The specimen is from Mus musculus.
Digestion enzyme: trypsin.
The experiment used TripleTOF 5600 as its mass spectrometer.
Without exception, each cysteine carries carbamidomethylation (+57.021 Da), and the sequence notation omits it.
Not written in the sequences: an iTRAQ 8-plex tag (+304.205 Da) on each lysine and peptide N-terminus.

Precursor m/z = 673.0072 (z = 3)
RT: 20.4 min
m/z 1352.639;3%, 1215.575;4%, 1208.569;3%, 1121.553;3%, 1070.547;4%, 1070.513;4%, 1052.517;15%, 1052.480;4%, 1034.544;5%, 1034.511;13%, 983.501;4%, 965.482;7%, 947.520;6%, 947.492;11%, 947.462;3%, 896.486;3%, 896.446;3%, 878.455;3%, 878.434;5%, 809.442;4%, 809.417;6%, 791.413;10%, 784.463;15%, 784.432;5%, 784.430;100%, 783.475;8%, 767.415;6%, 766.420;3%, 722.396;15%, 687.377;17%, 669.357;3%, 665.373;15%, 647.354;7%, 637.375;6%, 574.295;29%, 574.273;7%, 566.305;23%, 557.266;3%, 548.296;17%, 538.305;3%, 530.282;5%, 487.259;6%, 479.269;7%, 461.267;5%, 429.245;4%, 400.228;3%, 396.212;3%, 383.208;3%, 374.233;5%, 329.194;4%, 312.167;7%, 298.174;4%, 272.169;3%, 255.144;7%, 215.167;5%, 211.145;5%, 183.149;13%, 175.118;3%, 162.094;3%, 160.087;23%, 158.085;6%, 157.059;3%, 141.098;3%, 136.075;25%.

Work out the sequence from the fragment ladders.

The precursor at m/z 673.0072, charge 3+, has a neutral mass of 2016.000 Da.

The y ladder begins at 19.018 (water plus a proton) and is read from the C-terminus:
y1 175.118: +156.100 = R
y2 272.169: +97.051 = P
y3 329.194: +57.025 = G
y4 400.228: +71.034 = A
y5 487.259: +87.031 = S
y6 574.295: +87.036 = S
y7 687.377: +113.082 = L/I
y8 784.432: +97.055 = P
y9 947.492: +163.060 = Y
y10 1034.511: +87.019 = S
y11 1121.553: +87.042 = S
y12 1208.569: +87.016 = S
y14 1352.639: +144.070 = a gap that fits G + S (order open)
Remainder from the last y ion to MH+: 664.37 = an unresolved gap

b ions: N-terminus first, starting mass one proton (1.007):
b2 479.269: +478.262 = maybe S + S, after taking off the terminal +304.21
b3 566.305: +87.036 = S
b4 665.373: +99.068 = V
b5 722.396: +57.023 = G
b6 809.442: +87.046 = S
b8 983.501: +174.059 = maybe S + S

From these steps alone: <478.262>SVGSSSSYPLSSAGPR. Leu and Ile weigh the same, so both are written L.

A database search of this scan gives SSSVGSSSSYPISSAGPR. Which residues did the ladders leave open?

478.262 Da is [+304.2054]-SS, whose residues add up to 478.269.
Total: 2016.007 Da calculated, 2016.000 Da from the precursor.

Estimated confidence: confident
Peak labels: Imm-Y (136.075) | y1 (175.118) | int PI-CO (183.149) | int PI (211.145) | y2-NH3 (255.144) | y2 (272.169) | int PIS (298.174) | y3-NH3 (312.167) | y3 (329.194) | y4-NH3 (383.208) | y4 (400.228) | b2-H2O (461.267) | b2 (479.269) | y5 (487.259) | a3 (538.305) | b3-H2O (548.296) | y6-NH3 (557.266) | b3 (566.305) | y6 (574.295) | a4 (637.375) | b4-H2O (647.354) | b4 (665.373) | y7-H2O (669.357) | y7 (687.377) | b5 (722.396) | y8-H2O (766.420) | y8-NH3 (767.415) | y8 (784.432) | b6-H2O (791.413) | b6 (809.442) | b7-H2O (878.455) | b7 (896.446) | y9 (947.492) | b8-H2O (965.482) | b8 (983.501) | y10 (1034.511) | b9-H2O (1052.517) | b9 (1070.513) | y11 (1121.553) | y12 (1208.569) | b10-H2O (1215.575) | y14 (1352.639)